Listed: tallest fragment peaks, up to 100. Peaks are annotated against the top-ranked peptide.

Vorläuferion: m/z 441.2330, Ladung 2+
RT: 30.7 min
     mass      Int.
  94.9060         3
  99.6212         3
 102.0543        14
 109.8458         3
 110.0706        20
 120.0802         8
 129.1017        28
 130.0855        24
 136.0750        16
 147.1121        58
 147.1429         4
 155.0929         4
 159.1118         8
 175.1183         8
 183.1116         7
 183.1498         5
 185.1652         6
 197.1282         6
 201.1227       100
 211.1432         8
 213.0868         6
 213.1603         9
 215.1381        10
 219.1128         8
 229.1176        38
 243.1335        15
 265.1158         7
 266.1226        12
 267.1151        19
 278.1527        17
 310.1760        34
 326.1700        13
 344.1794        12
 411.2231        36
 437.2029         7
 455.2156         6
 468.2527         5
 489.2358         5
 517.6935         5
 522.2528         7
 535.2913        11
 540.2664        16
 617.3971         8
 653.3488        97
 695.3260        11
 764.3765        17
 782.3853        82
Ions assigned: 147.1121 y1 +K, 310.1760 y2 +Y, 411.2231 y3 +T, 540.2664 y4 +E, 653.3488 y5 +L, 782.3853 y6 +E, 229.1176 b2 +VE, 129.1017 y1-H2O, 130.0855 y1-NH3, 522.2528 y4-H2O, 764.3765 y6-H2O, 201.1227 a2, 215.1381 internal EL-CO, 243.1335 internal EL, 265.1158 internal TY, 326.1700 internal LET-H2O, 344.1794 internal LET, 102.0543 imm. E, 136.0750 imm. Y
Best match: VELETYK (99%)
Elemental formula: C40H64N8O14; Error: -3.1 ppm; Share of listed intensity explained: 74%; Bond coverage: 6 of 6; Protein's organism: Homo sapiens; Measured neutral mass: 880.451 Da; Order not fixed by the main ion series: none

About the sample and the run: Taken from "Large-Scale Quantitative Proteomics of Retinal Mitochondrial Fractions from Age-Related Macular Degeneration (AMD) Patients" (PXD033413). Taxonomy: Homo sapiens. Recorded for this sample: material: retinal pigment epithelium, organelle-enriched fraction; clinical group: no AMD (Minnesota Grading System stage 1). The proteins were cleaved with trypsin. Measured on Orbitrap Fusion Lumos.